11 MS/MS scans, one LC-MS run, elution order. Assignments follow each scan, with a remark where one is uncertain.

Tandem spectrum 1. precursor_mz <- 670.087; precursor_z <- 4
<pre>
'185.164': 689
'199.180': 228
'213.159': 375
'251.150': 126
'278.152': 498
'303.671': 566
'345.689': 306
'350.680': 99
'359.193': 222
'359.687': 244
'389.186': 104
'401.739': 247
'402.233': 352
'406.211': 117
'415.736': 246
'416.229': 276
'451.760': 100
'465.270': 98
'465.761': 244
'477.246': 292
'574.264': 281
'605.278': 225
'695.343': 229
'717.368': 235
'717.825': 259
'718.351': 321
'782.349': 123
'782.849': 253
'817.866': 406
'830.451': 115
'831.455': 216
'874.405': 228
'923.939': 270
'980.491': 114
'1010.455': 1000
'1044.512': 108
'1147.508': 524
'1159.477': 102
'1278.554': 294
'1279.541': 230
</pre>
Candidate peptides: {"SKN(deam)HHLIVLAEGVMHGEEFAAQMK": "85%", "something unlisted": "15%"}
Modified residues: deamidation on N3
Explained intensity: 69%
Fragment ions:
<pre>
'185.164': 689 (internal IV-CO)
'199.180': 228 (unassigned)
'213.159': 375 (internal IV)
'251.150': 126 (internal HL)
'278.152': 498 (y2)
'303.671': 566 (unassigned)
'345.689': 306 (unassigned)
'350.680': 99 (b6-H2O++)
'359.193': 222 (unassigned)
'359.687': 244 (b6++)
'389.186': 104 (y3-NH3)
'401.739': 247 (unassigned)
'402.233': 352 (unassigned)
'406.211': 117 (y3)
'415.736': 246 (unassigned)
'416.229': 276 (b7++)
'451.760': 100 (unassigned)
'465.270': 98 (unassigned)
'465.761': 244 (b8++)
'477.246': 292 (y4)
'574.264': 281 (y10++)
'605.278': 225 (b5)
'695.343': 229 (y6)
'717.368': 235 (unassigned)
'717.825': 259 (y13++)
'718.351': 321 (b6)
'782.349': 123 (y14++)
'782.849': 253 (unassigned)
'817.866': 406 (y15++)
'830.451': 115 (unassigned)
'831.455': 216 (b7)
'874.405': 228 (y16++)
'923.939': 270 (y17++)
'980.491': 114 (y18++)
'1010.455': 1000 (y9)
'1044.512': 108 (unassigned)
'1147.508': 524 (y10)
'1159.477': 102 (unassigned)
'1278.554': 294 (y11)
'1279.541': 230 (unassigned)
</pre>

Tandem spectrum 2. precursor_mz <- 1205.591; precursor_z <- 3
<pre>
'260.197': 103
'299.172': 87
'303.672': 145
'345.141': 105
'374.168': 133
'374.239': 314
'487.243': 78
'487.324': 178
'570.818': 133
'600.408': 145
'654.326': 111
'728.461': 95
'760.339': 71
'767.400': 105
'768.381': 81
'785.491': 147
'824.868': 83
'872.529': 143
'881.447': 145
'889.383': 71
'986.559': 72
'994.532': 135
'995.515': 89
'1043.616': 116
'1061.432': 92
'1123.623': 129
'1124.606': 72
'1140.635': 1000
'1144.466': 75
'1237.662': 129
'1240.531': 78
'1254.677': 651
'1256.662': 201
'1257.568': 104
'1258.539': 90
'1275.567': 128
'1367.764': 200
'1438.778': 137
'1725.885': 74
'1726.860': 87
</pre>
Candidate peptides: {"TVTSQNEN(deam)GETISTNAIQTDAAINPGNSGGALINIK": "80%", "something unlisted": "20%"}
Fragment ions:
<pre>
'260.197': 103 (y2)
'299.172': 87 (internal NAI)
'303.672': 145 (unassigned)
'345.141': 105 (internal QTD)
'374.168': 133 (internal STNA)
'374.239': 314 (y3)
'487.243': 78 (unassigned)
'487.324': 178 (y4)
'570.818': 133 (y12++)
'600.408': 145 (y5)
'654.326': 111 (unassigned)
'728.461': 95 (y7)
'760.339': 71 (b7)
'767.400': 105 (unassigned)
'768.381': 81 (unassigned)
'785.491': 147 (y8)
'824.868': 83 (unassigned)
'872.529': 143 (y9)
'881.447': 145 (unassigned)
'889.383': 71 (unassigned)
'986.559': 72 (y10)
'994.532': 135 (unassigned)
'995.515': 89 (unassigned)
'1043.616': 116 (unassigned)
'1061.432': 92 (b10)
'1123.623': 129 (y12-NH3)
'1124.606': 72 (unassigned)
'1140.635': 1000 (y12)
'1144.466': 75 (b11-H2O)
'1237.662': 129 (y13-NH3)
'1240.531': 78 (unassigned)
'1254.677': 651 (y13)
'1256.662': 201 (unassigned)
'1257.568': 104 (b12-H2O)
'1258.539': 90 (b12-NH3)
'1275.567': 128 (b12)
'1367.764': 200 (y14)
'1438.778': 137 (y15)
'1725.885': 74 (y18)
'1726.860': 87 (unassigned)
</pre>

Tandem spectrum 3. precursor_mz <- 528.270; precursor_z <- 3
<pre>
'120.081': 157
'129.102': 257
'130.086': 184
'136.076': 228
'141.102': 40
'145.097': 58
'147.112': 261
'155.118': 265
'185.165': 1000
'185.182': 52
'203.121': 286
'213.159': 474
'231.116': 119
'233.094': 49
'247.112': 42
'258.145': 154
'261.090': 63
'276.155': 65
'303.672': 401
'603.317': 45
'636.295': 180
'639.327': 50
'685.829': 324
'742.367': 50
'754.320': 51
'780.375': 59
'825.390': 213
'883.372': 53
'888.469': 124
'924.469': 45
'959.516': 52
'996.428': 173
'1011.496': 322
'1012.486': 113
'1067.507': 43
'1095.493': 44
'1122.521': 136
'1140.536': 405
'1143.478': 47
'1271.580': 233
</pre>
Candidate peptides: {"VLVMESVADELVEK + a sodium ion in place of a proton (+21.982 Da) (site open)": "90%"}
Fragment ions:
<pre>
'120.081': 157 (unassigned)
'129.102': 257 (y1-H2O)
'130.086': 184 (y1-NH3)
'136.076': 228 (unassigned)
'141.102': 40 (unassigned)
'145.097': 58 (unassigned)
'147.112': 261 (y1)
'155.118': 265 (unassigned)
'185.165': 1000 (a2)
'185.182': 52 (unassigned)
'203.121': 286 (internal VM-CO)
'213.159': 474 (b2)
'231.116': 119 (internal VM)
'233.094': 49 (internal ME-CO)
'247.112': 42 (unassigned)
'258.145': 154 (y2-H2O)
'261.090': 63 (internal ME)
'276.155': 65 (y2)
'303.672': 401 (unassigned)
'603.317': 45 (unassigned)
'636.295': 180 (y11++)
'639.327': 50 (y5)
'685.829': 324 (y12++)
'742.367': 50 (y13++)
'754.320': 51 (unassigned)
'780.375': 59 (unassigned)
'825.390': 213 (y7)
'883.372': 53 (unassigned)
'888.469': 124 (unassigned)
'924.469': 45 (y8)
'959.516': 52 (unassigned)
'996.428': 173 (unassigned)
'1011.496': 322 (y9)
'1012.486': 113 (unassigned)
'1067.507': 43 (a10)
'1095.493': 44 (b10)
'1122.521': 136 (y10-H2O)
'1140.536': 405 (y10)
'1143.478': 47 (unassigned)
'1271.580': 233 (y11)
</pre>

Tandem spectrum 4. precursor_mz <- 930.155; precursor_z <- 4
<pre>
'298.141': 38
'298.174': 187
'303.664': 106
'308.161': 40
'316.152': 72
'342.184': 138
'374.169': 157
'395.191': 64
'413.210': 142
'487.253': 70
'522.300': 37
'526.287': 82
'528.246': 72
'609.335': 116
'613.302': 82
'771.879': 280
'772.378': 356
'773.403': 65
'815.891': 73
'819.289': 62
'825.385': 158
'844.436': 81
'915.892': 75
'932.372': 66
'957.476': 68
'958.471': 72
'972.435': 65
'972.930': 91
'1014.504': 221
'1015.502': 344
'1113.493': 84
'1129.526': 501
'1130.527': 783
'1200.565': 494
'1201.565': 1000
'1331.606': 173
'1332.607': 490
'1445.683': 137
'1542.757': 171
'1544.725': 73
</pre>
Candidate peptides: {"AM(ox)PFELTYADDNNQFLYYNNAHQDPDTMYAK at M+1": "55%", "something unlisted": "45%"}
Fragment ions:
<pre>
'298.141': 38 (unassigned)
'298.174': 187 (unassigned)
'303.664': 106 (unassigned)
'308.161': 40 (unassigned)
'316.152': 72 (unassigned)
'342.184': 138 (unassigned)
'374.169': 157 (unassigned)
'395.191': 64 (unassigned)
'413.210': 142 (unassigned)
'487.253': 70 (unassigned)
'522.300': 37 (unassigned)
'526.287': 82 (unassigned)
'528.246': 72 (b5-CH4SO)
'609.335': 116 (unassigned)
'613.302': 82 (y5)
'771.879': 280 (unassigned)
'772.378': 356 (unassigned)
'773.403': 65 (unassigned)
'815.891': 73 (unassigned)
'819.289': 62 (unassigned)
'825.385': 158 (y7)
'844.436': 81 (unassigned)
'915.892': 75 (y15++)
'932.372': 66 (unassigned)
'957.476': 68 (unassigned)
'958.471': 72 (unassigned)
'972.435': 65 (y16++)
'972.930': 91 (y16++ 13C)
'1014.504': 221 (unassigned)
'1015.502': 344 (unassigned)
'1113.493': 84 (unassigned)
'1129.526': 501 (unassigned)
'1130.527': 783 (unassigned)
'1200.565': 494 (unassigned)
'1201.565': 1000 (unassigned)
'1331.606': 173 (unassigned)
'1332.607': 490 (unassigned)
'1445.683': 137 (unassigned)
'1542.757': 171 (unassigned)
'1544.725': 73 (unassigned)
</pre>

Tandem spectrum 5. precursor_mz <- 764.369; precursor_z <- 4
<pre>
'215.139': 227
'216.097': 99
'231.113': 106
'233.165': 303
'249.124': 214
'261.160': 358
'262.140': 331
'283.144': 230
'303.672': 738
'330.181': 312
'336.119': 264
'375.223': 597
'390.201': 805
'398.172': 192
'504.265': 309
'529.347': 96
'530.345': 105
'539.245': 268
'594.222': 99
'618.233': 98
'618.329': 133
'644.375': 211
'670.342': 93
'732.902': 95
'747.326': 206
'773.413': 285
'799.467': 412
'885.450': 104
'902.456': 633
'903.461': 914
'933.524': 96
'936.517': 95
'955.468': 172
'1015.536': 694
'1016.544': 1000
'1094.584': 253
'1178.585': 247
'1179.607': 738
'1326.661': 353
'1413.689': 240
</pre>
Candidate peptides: {"EFGYDIPSETTGEYWAISAHPNGVSVVK at M+1": "60%", "something unlisted": "40%"}
Fragment ions:
<pre>
'215.139': 227 (unassigned)
'216.097': 99 (unassigned)
'231.113': 106 (unassigned)
'233.165': 303 (unassigned)
'249.124': 214 (a2)
'261.160': 358 (unassigned)
'262.140': 331 (unassigned)
'283.144': 230 (unassigned)
'303.672': 738 (unassigned)
'330.181': 312 (unassigned)
'336.119': 264 (unassigned)
'375.223': 597 (unassigned)
'390.201': 805 (unassigned)
'398.172': 192 (unassigned)
'504.265': 309 (unassigned)
'529.347': 96 (unassigned)
'530.345': 105 (unassigned)
'539.245': 268 (unassigned)
'594.222': 99 (b5-H2O)
'618.233': 98 (unassigned)
'618.329': 133 (unassigned)
'644.375': 211 (unassigned)
'670.342': 93 (unassigned)
'732.902': 95 (y14++)
'747.326': 206 (unassigned)
'773.413': 285 (unassigned)
'799.467': 412 (y8)
'885.450': 104 (unassigned)
'902.456': 633 (unassigned)
'903.461': 914 (unassigned)
'933.524': 96 (unassigned)
'936.517': 95 (y9)
'955.468': 172 (unassigned)
'1015.536': 694 (unassigned)
'1016.544': 1000 (unassigned)
'1094.584': 253 (y11)
'1178.585': 247 (unassigned)
'1179.607': 738 (unassigned)
'1326.661': 353 (unassigned)
'1413.689': 240 (unassigned)
</pre>

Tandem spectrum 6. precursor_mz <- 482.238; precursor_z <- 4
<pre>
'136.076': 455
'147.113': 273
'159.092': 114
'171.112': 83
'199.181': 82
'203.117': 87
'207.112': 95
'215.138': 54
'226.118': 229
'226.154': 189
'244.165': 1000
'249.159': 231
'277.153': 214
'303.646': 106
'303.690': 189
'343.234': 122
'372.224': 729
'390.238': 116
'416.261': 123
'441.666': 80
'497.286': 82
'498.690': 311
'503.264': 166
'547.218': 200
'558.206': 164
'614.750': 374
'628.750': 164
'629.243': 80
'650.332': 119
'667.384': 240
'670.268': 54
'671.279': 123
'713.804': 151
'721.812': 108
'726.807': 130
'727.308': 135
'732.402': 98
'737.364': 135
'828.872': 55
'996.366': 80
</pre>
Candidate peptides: {"LGVSGDWENPYITLVPK, carrying a calcium ion in place of two protons (+37.947 Da) at an undetermined site": "40%", "something unlisted": "60%"}
Fragment ions:
<pre>
'136.076': 455 (imm Y)
'147.113': 273 (y1)
'159.092': 114 (imm W)
'171.112': 83 (b2)
'199.181': 82 (unassigned)
'203.117': 87 (unassigned)
'207.112': 95 (unassigned)
'215.138': 54 (unassigned)
'226.118': 229 (unassigned)
'226.154': 189 (y2-H2O)
'244.165': 1000 (y2)
'249.159': 231 (unassigned)
'277.153': 214 (unassigned)
'303.646': 106 (unassigned)
'303.690': 189 (unassigned)
'343.234': 122 (y3)
'372.224': 729 (unassigned)
'390.238': 116 (unassigned)
'416.261': 123 (unassigned)
'441.666': 80 (unassigned)
'497.286': 82 (unassigned)
'498.690': 311 (unassigned)
'503.264': 166 (unassigned)
'547.218': 200 (unassigned)
'558.206': 164 (unassigned)
'614.750': 374 (unassigned)
'628.750': 164 (unassigned)
'629.243': 80 (unassigned)
'650.332': 119 (unassigned)
'667.384': 240 (unassigned)
'670.268': 54 (unassigned)
'671.279': 123 (unassigned)
'713.804': 151 (unassigned)
'721.812': 108 (unassigned)
'726.807': 130 (unassigned)
'727.308': 135 (unassigned)
'732.402': 98 (unassigned)
'737.364': 135 (unassigned)
'828.872': 55 (y14++)
'996.366': 80 (b9)
</pre>

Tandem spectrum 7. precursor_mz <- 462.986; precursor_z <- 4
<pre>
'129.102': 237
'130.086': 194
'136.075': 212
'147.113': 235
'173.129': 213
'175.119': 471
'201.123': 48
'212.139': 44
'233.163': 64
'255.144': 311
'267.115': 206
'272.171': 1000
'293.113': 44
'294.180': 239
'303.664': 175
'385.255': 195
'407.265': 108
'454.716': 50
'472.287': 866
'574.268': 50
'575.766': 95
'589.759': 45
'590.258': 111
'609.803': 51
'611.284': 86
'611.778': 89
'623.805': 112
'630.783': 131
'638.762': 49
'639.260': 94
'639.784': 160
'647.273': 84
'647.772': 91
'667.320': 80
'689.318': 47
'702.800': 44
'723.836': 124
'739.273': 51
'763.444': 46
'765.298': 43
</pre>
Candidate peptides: {"MYEFLDKLVTVSLPR with a calcium ion in place of two protons (+37.947 Da) (unlocalised)": "40%", "something unlisted": "60%"}
Fragment ions:
<pre>
'129.102': 237 (unassigned)
'130.086': 194 (unassigned)
'136.075': 212 (imm Y)
'147.113': 235 (unassigned)
'173.129': 213 (internal VT-CO)
'175.119': 471 (y1)
'201.123': 48 (internal VT)
'212.139': 44 (unassigned)
'233.163': 64 (unassigned)
'255.144': 311 (y2-NH3)
'267.115': 206 (a2)
'272.171': 1000 (y2)
'293.113': 44 (unassigned)
'294.180': 239 (unassigned)
'303.664': 175 (unassigned)
'385.255': 195 (y3)
'407.265': 108 (unassigned)
'454.716': 50 (unassigned)
'472.287': 866 (y4)
'574.268': 50 (unassigned)
'575.766': 95 (unassigned)
'589.759': 45 (unassigned)
'590.258': 111 (unassigned)
'609.803': 51 (unassigned)
'611.284': 86 (unassigned)
'611.778': 89 (unassigned)
'623.805': 112 (unassigned)
'630.783': 131 (b10-H2O++)
'638.762': 49 (unassigned)
'639.260': 94 (unassigned)
'639.784': 160 (b10++)
'647.273': 84 (unassigned)
'647.772': 91 (unassigned)
'667.320': 80 (unassigned)
'689.318': 47 (b11++)
'702.800': 44 (unassigned)
'723.836': 124 (b12-H2O++)
'739.273': 51 (unassigned)
'763.444': 46 (unassigned)
'765.298': 43 (unassigned)
</pre>

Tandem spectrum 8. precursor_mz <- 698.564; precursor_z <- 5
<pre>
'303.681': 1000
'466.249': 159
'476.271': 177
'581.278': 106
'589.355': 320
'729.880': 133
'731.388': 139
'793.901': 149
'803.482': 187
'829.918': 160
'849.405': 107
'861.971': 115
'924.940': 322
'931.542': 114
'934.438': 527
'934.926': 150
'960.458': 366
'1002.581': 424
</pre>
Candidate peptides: {"FDPFILLNHHQIDEEAINNPQAQTIIDTLK at M+1": "55%", "something unlisted": "45%"}
Fragment ions:
<pre>
'303.681': 1000 (unassigned)
'466.249': 159 (unassigned)
'476.271': 177 (y4)
'581.278': 106 (unassigned)
'589.355': 320 (y5)
'729.880': 133 (b12-NH3++)
'731.388': 139 (unassigned)
'793.901': 149 (unassigned)
'803.482': 187 (y7)
'829.918': 160 (unassigned)
'849.405': 107 (unassigned)
'861.971': 115 (unassigned)
'924.940': 322 (b15++)
'931.542': 114 (y8)
'934.438': 527 (unassigned)
'934.926': 150 (unassigned)
'960.458': 366 (b16++)
'1002.581': 424 (y9)
</pre>

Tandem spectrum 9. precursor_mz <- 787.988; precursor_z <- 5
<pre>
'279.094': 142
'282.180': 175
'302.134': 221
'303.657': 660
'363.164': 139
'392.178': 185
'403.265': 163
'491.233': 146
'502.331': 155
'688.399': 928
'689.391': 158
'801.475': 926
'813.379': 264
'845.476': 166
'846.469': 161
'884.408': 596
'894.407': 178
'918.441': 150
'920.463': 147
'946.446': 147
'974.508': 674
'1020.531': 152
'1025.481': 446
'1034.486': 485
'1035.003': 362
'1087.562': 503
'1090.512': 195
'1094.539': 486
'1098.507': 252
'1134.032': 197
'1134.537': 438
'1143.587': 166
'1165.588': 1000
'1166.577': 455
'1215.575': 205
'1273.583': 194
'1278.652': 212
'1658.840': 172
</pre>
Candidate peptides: {"SLAQYLDAPIAIIDYAQDDDSSREEGYIIGEVAGKK and a sodium ion in place of a proton (+21.982 Da), position not fixed by the fragments": "40%", "something unlisted": "60%"}
Fragment ions:
<pre>
'279.094': 142 (internal DY)
'282.180': 175 (internal API)
'302.134': 221 (unassigned)
'303.657': 660 (unassigned)
'363.164': 139 (internal AQY)
'392.178': 185 (internal IDY)
'403.265': 163 (y4)
'491.233': 146 (unassigned)
'502.331': 155 (y5)
'688.399': 928 (y7)
'689.391': 158 (unassigned)
'801.475': 926 (y8)
'813.379': 264 (b7)
'845.476': 166 (unassigned)
'846.469': 161 (unassigned)
'884.408': 596 (b8)
'894.407': 178 (unassigned)
'918.441': 150 (unassigned)
'920.463': 147 (unassigned)
'946.446': 147 (unassigned)
'974.508': 674 (unassigned)
'1020.531': 152 (unassigned)
'1025.481': 446 (y19-H2O++)
'1034.486': 485 (y19++)
'1035.003': 362 (unassigned)
'1087.562': 503 (unassigned)
'1090.512': 195 (unassigned)
'1094.539': 486 (b10)
'1098.507': 252 (y20++)
'1134.032': 197 (y21++)
'1134.537': 438 (y21++ 13C)
'1143.587': 166 (unassigned)
'1165.588': 1000 (b11)
'1166.577': 455 (unassigned)
'1215.575': 205 (y22++)
'1273.583': 194 (unassigned)
'1278.652': 212 (b12)
'1658.840': 172 (unassigned)
</pre>

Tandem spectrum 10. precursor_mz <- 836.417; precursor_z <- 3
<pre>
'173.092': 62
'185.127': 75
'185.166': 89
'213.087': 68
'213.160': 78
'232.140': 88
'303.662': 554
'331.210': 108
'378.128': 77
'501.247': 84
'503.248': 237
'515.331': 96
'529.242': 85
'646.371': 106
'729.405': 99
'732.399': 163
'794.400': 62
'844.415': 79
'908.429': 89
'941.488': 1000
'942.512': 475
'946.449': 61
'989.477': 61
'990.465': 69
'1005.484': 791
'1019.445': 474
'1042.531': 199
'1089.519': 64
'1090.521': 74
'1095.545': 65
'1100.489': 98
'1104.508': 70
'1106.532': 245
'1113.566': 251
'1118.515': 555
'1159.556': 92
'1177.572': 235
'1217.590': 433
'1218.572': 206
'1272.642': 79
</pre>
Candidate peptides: {"IN(deam)GGWLDFDVVIATPDM(ox)MAIVGR": "85%", "IN(deam)GGWLDFDVVIATPDMM(ox)AIVGR": "10%"}
Modified residues: deamidation on N2 and oxidation on M17
Explained intensity: 75%
Fragment ions (first sequence):
<pre>
'173.092': 62 (internal AT)
'185.127': 75 (internal IA)
'185.166': 89 (internal VI-CO)
'213.087': 68 (internal PD)
'213.160': 78 (internal VI)
'232.140': 88 (y2)
'303.662': 554 (unassigned)
'331.210': 108 (y3)
'378.128': 77 (internal DFD)
'501.247': 84 (a5)
'503.248': 237 (y9++)
'515.331': 96 (y5)
'529.242': 85 (b5)
'646.371': 106 (y6)
'729.405': 99 (y7-CH4SO)
'732.399': 163 (unassigned)
'794.400': 62 (unassigned)
'844.415': 79 (unassigned)
'908.429': 89 (y8)
'941.488': 1000 (y9-CH4SO)
'942.512': 475 (unassigned)
'946.449': 61 (unassigned)
'989.477': 61 (unassigned)
'990.465': 69 (unassigned)
'1005.484': 791 (y9)
'1019.445': 474 (b9)
'1042.531': 199 (y10-CH4SO)
'1089.519': 64 (y10-NH3)
'1090.521': 74 (a10)
'1095.545': 65 (unassigned)
'1100.489': 98 (unassigned)
'1104.508': 70 (unassigned)
'1106.532': 245 (y10)
'1113.566': 251 (y11-CH4SO)
'1118.515': 555 (b10)
'1159.556': 92 (y11-H2O)
'1177.572': 235 (y11)
'1217.590': 433 (b11)
'1218.572': 206 (unassigned)
'1272.642': 79 (y12-H2O)
</pre>

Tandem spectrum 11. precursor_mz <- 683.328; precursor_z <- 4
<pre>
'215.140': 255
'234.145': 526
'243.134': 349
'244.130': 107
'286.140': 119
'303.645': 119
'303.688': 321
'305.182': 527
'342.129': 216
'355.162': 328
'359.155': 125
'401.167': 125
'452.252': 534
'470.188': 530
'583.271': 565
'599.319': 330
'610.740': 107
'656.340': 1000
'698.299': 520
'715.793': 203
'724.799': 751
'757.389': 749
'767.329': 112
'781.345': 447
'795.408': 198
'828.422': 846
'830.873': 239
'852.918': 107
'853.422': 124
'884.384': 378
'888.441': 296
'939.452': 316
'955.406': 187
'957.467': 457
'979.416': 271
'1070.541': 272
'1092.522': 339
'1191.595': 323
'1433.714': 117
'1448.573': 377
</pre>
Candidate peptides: {"DPEQIDWAADGVEIVLEATGFFASK plus a sodium ion in place of a proton (+21.982 Da), site not determined": "90%"}
Fragment ions:
<pre>
'215.140': 255 (internal LE-CO)
'234.145': 526 (y2)
'243.134': 349 (internal LE)
'244.130': 107 (unassigned)
'286.140': 119 (unassigned)
'303.645': 119 (unassigned)
'303.688': 321 (unassigned)
'305.182': 527 (y3)
'342.129': 216 (b3)
'355.162': 328 (internal PEQ)
'359.155': 125 (internal EATG)
'401.167': 125 (unassigned)
'452.252': 534 (y4)
'470.188': 530 (b4)
'583.271': 565 (b5)
'599.319': 330 (y5)
'610.740': 107 (unassigned)
'656.340': 1000 (y6)
'698.299': 520 (b6)
'715.793': 203 (unassigned)
'724.799': 751 (unassigned)
'757.389': 749 (y7)
'767.329': 112 (unassigned)
'781.345': 447 (unassigned)
'795.408': 198 (y15++)
'828.422': 846 (y8)
'830.873': 239 (unassigned)
'852.918': 107 (y16++)
'853.422': 124 (y16++ 13C)
'884.384': 378 (b7)
'888.441': 296 (y17++)
'939.452': 316 (y9-H2O)
'955.406': 187 (b8)
'957.467': 457 (y9)
'979.416': 271 (unassigned)
'1070.541': 272 (y10)
'1092.522': 339 (unassigned)
'1191.595': 323 (unassigned)
'1433.714': 117 (y13)
'1448.573': 377 (b13)
</pre>

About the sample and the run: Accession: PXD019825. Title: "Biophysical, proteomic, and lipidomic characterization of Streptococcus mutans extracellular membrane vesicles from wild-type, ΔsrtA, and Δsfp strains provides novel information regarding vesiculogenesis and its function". Sample origin: Streptococcus mutans serotype C. Experimental condition: material: cytoplasmic membrane; medium: Terleckyj defined medium; genotype: wild type. Proteins were subjected to digestion with trypsin. Which instrument? Q Exactive HF.